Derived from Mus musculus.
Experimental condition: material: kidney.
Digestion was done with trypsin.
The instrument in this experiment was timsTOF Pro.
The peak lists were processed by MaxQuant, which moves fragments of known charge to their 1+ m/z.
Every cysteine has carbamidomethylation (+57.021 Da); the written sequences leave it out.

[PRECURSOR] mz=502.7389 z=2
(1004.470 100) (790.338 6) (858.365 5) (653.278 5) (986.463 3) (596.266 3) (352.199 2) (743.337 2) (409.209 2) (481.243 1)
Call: K[hydroxyisobutyryl]HEDFDK - 90%
Mods: hydroxyisobutyrylation on K1
Elemental formula: C44H65N11O16
Theoretical neutral mass: 1003.4611 Da
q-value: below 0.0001
Protein: Spectrin alpha chain, non-erythrocytic 1 (Sptan1, P16546)
Residues the ladder does not order: none
What each peak is:
(1004.470 100)(precursor) (790.338 6)(y6) (858.365 5)(b6) (653.278 5)(y5) (986.463 3)(?) (596.266 3)(b4) (352.199 2)(b2) (743.337 2)(b5) (409.209 2)(y3) (481.243 1)(b3)